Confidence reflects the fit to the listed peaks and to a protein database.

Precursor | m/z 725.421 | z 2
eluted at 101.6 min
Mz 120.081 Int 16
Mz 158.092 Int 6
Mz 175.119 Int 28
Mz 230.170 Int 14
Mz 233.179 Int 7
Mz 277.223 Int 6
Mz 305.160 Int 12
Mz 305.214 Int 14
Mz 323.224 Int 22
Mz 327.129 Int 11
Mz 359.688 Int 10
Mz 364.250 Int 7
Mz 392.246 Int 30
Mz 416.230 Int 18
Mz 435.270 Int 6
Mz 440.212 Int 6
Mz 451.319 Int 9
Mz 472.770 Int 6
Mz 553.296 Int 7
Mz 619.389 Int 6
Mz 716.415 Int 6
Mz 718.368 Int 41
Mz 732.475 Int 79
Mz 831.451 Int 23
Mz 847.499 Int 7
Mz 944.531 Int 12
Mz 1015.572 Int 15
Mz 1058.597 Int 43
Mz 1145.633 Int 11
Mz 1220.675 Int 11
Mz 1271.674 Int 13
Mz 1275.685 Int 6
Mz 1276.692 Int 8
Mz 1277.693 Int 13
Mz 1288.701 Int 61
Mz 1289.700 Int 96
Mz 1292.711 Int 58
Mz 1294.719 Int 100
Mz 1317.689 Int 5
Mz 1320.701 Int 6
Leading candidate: [TMTpro]-SPNDLLALFR 0.99
Mods: a TMTpro tag on the N-terminus | Calculated monoisotopic mass: 1448.8312 Da | Explained intensity: 44% | Bonds covered: 7 of 9 | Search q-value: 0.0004 | Measured neutral mass: 1448.827 Da | Order taken from the database: P2-N3, L8-F9
Fragment annotation:
- 175.119: y1
- 435.270: y3
- 619.389: y5
- 732.475: y6
- 847.499: y7
- 1058.597: y9
- 392.246: b1
- 718.368: b4
- 831.451: b5
- 944.531: b6
- 1015.572: b7
- 158.092: y1-17
- 305.160: y2-17
- 364.250: a1
- 716.415: precursor-18^2
- 327.129: int. PND
- 440.212: int. PNDL
- 553.296: int. PNDLL
- 120.081: imm. F
- 305.214: intact tag

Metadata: Organism of origin: Homo sapiens. Peptides were produced with trypsin as the protease. Precursors were fragmented using HCD; instrument: Orbitrap Exploris 480.